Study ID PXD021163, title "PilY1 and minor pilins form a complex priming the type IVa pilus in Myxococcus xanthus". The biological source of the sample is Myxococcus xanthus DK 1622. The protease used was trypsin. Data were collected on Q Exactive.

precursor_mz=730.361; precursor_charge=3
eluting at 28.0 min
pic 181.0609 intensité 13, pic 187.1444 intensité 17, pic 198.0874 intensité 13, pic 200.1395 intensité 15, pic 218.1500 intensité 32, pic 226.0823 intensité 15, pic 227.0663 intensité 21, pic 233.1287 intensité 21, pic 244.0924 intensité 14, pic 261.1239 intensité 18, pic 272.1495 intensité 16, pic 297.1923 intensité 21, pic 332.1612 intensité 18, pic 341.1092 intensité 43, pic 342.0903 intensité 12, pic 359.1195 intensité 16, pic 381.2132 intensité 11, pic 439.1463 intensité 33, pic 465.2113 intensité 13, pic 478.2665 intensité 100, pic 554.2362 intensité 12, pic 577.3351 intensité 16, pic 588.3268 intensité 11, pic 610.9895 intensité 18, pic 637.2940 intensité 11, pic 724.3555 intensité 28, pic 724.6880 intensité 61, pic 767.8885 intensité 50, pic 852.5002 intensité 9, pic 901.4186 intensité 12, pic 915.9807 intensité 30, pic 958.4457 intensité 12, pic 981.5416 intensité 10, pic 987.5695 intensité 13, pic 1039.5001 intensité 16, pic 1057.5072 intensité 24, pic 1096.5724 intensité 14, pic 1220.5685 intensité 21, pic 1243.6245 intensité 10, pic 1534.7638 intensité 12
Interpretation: QDDPAKPGHFDEFKVPYAK, probability 99%
Molecular formula: C101H145N25O30 | Calculated monoisotopic mass: 2188.0589 Da | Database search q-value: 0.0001 | Protein match: succinate dehydrogenase (sdhB, Q1D6J0) | Residues: 21-39 | Species: Myxococcus xanthus | Measured neutral mass: 2188.061 Da | Residues whose order the peaks leave open: Q1-D2, P4-K6, P7-F10, F13-K14, A18-K19
Ion assignments: y(2)+ = 218.1500, y(3)+ = 381.2132, y(4)+ = 478.2665, y(5)+ = 577.3351, y(7)+ = 852.5002, y(8)+ = 981.5416, y(9)+ = 1096.5724, y(13)+ = 1534.7638, y(13)++ = 767.8885, y(16)++ = 915.9807, y(16)+++ = 610.9895, b(2)+ = 244.0924, b(3)+ = 359.1195, y(2)-H2O+ = 200.1395, b(2)-H2O+ = 226.0823, b(2)-NH3+ = 227.0663, b(3)-H2O+ = 341.1092, b(3)-NH3+ = 342.0903, b(4)-NH3+ = 439.1463, b(6)-H2O+ = 637.2940, b(9)-NH3++ = 465.2113, p-H2O+++ = 724.3555, p-NH3+++ = 724.6880, internal PY-CO = 233.1287, internal PY = 261.1239, internal PAK = 297.1923, internal PYA = 332.1612, internal PGHFD = 554.2362, internal PAKPGH = 588.3268